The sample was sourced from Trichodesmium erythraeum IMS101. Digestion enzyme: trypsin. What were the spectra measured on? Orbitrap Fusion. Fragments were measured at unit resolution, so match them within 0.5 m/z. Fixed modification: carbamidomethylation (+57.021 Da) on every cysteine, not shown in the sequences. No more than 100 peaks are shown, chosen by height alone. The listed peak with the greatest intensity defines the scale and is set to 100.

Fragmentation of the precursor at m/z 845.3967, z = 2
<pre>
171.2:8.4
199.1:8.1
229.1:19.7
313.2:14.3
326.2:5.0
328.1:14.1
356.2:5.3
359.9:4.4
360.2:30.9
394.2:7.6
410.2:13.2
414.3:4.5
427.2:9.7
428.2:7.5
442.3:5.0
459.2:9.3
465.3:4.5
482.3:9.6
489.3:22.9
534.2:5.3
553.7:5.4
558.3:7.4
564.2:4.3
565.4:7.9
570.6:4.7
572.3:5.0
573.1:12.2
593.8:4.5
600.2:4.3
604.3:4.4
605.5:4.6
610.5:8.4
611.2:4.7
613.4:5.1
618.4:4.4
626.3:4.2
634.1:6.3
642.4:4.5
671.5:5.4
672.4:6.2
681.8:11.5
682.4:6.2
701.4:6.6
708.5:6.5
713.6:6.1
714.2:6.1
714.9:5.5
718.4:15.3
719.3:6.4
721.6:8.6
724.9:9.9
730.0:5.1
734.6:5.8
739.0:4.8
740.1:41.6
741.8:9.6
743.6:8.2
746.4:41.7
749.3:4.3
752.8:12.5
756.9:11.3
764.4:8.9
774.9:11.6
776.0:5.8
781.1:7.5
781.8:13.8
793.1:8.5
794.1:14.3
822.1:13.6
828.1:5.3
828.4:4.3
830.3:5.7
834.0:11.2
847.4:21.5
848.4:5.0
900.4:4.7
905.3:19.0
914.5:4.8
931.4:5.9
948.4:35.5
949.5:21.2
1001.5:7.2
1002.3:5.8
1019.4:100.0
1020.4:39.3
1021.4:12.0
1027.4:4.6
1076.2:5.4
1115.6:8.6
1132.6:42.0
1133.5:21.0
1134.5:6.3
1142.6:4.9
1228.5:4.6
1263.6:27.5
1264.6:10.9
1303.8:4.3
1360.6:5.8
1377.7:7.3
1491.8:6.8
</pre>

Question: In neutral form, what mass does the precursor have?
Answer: Taking the proton mass 1.00728 off the m/z and then multiplying by 2 gives 1688.779 Da.

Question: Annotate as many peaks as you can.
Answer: y3 360.2, y4 489.3, y5 604.3, y6 718.4, y8 948.4, y9 1019.4, y10 1132.6, y11 1263.6, y12 1377.7, y13 1491.8, y13²⁺ 746.4, b2 199.1, b3 313.2, b4 427.2, b5 558.3, b6 671.5, y6-NH3 701.4, y7-NH3 830.3, y8-NH3 931.4, y9-H2O 1001.5, y10-NH3 1115.6, y12-NH3 1360.6, b4-NH3 410.2, a2 171.2, y6+i 719.3, y8+i 949.5, y9+i 1020.4, y10+i 1133.5, y11+i 1264.6

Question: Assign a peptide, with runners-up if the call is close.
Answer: VVNNMIATENDEQGR [very strong]

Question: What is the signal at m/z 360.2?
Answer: That peak, m/z 360.2, is y3: the last 3 residues (QGR), charge 1+.